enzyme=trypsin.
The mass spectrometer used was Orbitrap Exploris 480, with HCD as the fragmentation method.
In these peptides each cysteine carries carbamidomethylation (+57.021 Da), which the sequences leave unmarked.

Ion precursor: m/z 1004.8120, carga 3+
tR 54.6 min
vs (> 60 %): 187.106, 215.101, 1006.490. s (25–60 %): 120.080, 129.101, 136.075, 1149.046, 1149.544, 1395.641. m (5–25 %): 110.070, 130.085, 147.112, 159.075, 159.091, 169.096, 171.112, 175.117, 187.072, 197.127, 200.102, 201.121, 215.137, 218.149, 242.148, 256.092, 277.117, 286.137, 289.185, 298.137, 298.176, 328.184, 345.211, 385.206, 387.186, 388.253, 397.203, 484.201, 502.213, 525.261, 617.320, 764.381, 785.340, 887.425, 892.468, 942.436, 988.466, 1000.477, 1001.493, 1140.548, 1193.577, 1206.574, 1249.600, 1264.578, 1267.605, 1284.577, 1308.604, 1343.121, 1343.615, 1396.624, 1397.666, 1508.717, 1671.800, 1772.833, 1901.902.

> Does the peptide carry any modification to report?
No reportable modification.

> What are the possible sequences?
DVLGTDDPAEVQTYLSDWDKFNDVAAK
Est. probability: 99%

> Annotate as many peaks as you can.
ion	m/z
imm(F)	120.080
y1-H2O	129.101
y1-NH3	130.085
imm(Y)	136.075
y1	147.112
int GT	159.075
imm(W)	159.091
int PA	169.096
int LG	171.112
a2	187.106
y2-NH3	201.121
b2	215.101
y2	218.149
int VAA	242.148
int DVA	286.137
y3	289.185
int PAE	298.137
b3	328.184
b4	385.206
int LGTD	387.186
y4	388.253
int PAEV	397.203
int PAEVQ	525.261
y6	617.320
y7	764.381
y8	892.468
y16-NH3²⁺	942.436
y17²⁺	1000.477
y20-NH3²⁺	1140.548
y20²⁺	1149.046
y20²⁺ isotope	1149.544
y10	1193.577
y21²⁺	1206.574
y11	1308.604
y24²⁺	1343.121
y24²⁺ isotope	1343.615
y12	1395.641
y13	1508.717
y14	1671.800
y15	1772.833

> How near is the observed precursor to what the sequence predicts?
m/z calculated: 1004.8085. Resulting error: +3.5 ppm.

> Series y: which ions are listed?
y1, y2, y3, y4, y6, y7, y8, y10, y11, y12, y13, y14, y15, y17, y20, y21 and y24.

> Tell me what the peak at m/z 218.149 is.
m/z 218.149 corresponds to y2, i.e. the last 2 residues (AK), charge 1+.